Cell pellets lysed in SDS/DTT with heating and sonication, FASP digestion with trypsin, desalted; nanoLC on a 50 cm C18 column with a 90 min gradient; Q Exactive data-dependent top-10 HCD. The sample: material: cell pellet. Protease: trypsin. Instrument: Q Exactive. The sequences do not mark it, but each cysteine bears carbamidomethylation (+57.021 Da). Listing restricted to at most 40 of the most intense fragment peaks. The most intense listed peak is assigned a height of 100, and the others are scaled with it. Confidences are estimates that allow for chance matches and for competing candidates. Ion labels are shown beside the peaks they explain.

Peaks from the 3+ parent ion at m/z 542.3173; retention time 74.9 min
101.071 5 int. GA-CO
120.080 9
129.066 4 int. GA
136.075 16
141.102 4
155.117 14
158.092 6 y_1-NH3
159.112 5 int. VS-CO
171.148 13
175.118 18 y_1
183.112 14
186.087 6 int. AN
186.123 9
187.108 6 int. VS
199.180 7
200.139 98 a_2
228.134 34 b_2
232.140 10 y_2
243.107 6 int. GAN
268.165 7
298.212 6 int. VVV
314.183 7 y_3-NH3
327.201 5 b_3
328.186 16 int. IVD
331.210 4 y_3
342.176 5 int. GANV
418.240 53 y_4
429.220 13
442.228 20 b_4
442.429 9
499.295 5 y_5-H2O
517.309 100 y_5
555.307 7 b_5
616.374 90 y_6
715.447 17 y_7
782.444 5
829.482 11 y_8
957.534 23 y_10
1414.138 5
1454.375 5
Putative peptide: NIVDLIGANVVVSVGR, probability 0.99
Calculated mass: 1623.9308 Da
Matched intensity: 81%
Bond coverage: 13 of 15
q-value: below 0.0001
Protein: Electron transfer flavoprotein subunit alpha (HMPREF9195_00090, A0AA87NNY1)
Measured neutral mass: 1623.930 Da
Residues whose order the peaks leave open: N1-I2, G7-A8